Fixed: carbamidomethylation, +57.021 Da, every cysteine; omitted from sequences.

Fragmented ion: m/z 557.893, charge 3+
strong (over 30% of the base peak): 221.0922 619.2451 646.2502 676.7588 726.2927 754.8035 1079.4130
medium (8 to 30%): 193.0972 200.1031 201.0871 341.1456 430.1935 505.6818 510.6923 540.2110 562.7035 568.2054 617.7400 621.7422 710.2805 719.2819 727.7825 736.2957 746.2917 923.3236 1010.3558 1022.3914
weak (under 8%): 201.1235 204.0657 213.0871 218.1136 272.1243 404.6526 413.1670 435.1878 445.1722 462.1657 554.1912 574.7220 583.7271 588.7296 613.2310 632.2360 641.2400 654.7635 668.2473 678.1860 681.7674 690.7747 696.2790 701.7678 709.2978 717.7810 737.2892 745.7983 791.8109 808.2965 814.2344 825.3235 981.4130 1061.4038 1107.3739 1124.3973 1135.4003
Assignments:
- 218.1136: y2
- 430.1935: y4
- 814.2344: y7
- 1010.3558: y9
- 1124.3973: y10
- 221.0922: b2
- 435.1878: b4
- 200.1031: y2-H2O
- 201.0871: y2-NH3
- 413.1670: y4-NH3
- 1107.3739: y10-NH3
- 193.0972: a2
Proposed sequence: YGVDINPVCADPDQA with a calcium ion in place of two protons (+37.947 Da) (unlocalised) (confidence 90%)
Observed mass: 1670.657 Da

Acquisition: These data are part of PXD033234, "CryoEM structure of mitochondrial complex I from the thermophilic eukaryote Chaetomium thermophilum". Species: Thermochaetoides thermophila. Recorded for this sample: material: purified mitochondrial complex I. Digestion enzyme: trypsin. Instrument: Orbitrap Fusion Lumos, HCD.